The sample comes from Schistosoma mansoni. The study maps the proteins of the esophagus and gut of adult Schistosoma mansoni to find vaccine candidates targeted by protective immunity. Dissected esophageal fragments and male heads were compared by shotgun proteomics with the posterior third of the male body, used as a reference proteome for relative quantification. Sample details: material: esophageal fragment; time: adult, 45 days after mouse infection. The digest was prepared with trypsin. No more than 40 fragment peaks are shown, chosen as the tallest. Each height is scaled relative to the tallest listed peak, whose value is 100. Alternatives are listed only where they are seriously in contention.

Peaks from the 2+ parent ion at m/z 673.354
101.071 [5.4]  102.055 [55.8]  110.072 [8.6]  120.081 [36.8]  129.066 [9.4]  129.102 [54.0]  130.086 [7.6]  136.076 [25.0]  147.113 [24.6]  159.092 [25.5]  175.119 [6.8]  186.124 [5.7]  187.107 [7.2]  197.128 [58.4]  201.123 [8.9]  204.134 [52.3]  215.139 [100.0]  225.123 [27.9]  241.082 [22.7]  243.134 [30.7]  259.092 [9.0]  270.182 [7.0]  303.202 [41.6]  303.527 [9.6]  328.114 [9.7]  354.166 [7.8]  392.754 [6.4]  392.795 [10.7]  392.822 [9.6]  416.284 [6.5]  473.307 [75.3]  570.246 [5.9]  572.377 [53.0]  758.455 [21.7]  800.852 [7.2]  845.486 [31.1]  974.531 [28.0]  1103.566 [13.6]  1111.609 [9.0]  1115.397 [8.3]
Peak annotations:
y1: 147.11
y2: 204.13
y3: 303.20
y4: 416.28
y5: 473.31
y6: 572.38
y7: 758.46
y8: 845.49
y9: 974.53
y10: 1103.57
b2: 243.13
y1-H2O: 129.10
y1-NH3: 130.09
y2-H2O: 186.12
y2-NH3: 187.11
b2-H2O: 225.12
b3-H2O: 354.17
b5-H2O: 570.25
a1: 102.06
a2: 215.14
internal EE-H2O: 241.08
internal EE: 259.09
internal VGL: 270.18
Imm-W: 159.09
Possible sequences:
1) ELEESWVGLVGK 0.99
Calculated mass: 1344.6925 Da; Matched intensity: 76%; Cleavages seen: 10 of 11; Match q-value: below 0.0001; Protein match: Pre-mRNA-splicing factor SPF27 (G4M164); Position in protein: 179-190; Organism: Schistosoma mansoni; Stretches of unproven order: E1-L2